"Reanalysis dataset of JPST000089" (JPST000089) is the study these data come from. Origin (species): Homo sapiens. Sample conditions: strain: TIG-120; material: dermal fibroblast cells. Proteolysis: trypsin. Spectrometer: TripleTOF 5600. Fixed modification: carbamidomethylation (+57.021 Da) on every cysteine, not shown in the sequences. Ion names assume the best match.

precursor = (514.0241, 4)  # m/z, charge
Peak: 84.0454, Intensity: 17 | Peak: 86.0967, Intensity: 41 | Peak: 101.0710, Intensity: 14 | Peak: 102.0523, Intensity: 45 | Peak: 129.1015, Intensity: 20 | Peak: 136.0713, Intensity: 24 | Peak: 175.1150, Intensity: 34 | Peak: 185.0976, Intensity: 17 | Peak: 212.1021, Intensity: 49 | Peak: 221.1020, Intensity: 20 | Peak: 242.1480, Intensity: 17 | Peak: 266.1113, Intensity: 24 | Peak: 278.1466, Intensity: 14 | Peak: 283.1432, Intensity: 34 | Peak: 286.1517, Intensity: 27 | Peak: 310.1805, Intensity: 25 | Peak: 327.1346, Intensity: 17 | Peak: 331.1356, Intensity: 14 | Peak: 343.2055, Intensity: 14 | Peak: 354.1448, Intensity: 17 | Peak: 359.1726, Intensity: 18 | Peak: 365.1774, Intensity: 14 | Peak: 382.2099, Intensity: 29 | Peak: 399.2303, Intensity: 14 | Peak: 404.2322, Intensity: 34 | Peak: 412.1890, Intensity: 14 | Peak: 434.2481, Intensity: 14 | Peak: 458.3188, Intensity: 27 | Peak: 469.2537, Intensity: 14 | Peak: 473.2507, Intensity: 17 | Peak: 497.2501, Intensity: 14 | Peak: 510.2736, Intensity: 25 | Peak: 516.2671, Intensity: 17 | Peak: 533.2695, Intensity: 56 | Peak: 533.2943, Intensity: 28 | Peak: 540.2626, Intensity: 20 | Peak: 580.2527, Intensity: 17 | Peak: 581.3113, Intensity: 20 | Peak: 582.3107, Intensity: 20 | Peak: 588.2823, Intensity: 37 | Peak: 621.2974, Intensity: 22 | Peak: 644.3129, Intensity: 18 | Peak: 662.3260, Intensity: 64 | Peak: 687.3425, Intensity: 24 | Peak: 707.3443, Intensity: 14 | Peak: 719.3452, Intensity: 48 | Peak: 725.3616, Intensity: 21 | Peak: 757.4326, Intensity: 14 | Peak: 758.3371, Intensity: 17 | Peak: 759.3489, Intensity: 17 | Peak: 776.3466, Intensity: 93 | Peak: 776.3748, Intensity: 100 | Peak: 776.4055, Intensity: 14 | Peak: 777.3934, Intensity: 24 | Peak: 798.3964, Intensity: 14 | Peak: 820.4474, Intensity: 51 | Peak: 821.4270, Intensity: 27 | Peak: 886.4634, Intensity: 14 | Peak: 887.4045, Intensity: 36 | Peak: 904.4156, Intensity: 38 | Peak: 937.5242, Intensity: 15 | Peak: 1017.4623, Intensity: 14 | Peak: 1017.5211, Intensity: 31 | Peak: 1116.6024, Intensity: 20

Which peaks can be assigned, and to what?
  175.1150 y1 +R
  404.2322 y3 +TQ
  533.2695 y4 +E
  662.3260 y5 +E
  719.3452 y6 +G
  776.3466 y7 +G
  904.4156 y8 +Q
  1017.5211 y9 +L
  1116.6024 y10 +V
  212.1021 b2 +NP
  283.1432 b3 +A
  382.2099 b4 +V
  510.2736 b5 +Q
  581.3113 b6 +A
  725.3616 b8 +GS
  937.5242 b10 +IV
  286.1517 y2-NH3
  516.2671 y4-NH3
  644.3129 y5-H2O
  758.3371 y7-H2O
  759.3489 y7-NH3
  887.4045 y8-NH3
  266.1113 b3-NH3
  365.1774 b4-NH3
  621.2974 b7-NH3
  707.3443 b8-H2O
  820.4474 b9-H2O
  821.4270 b9-NH3
  242.1480 internal LQ
  84.0454 imm. E-H2O
  86.0967 imm. L/I
  101.0710 imm. Q

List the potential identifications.
NPAVQAGSIVVLQGGEETQR
ID confidence: 99%
Close rivals: none close

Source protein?
Xaa-Pro dipeptidase (PEPD, P12955), residues 37 to 56.

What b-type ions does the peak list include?
b2, b3, b4, b5, b6, b8 and b10.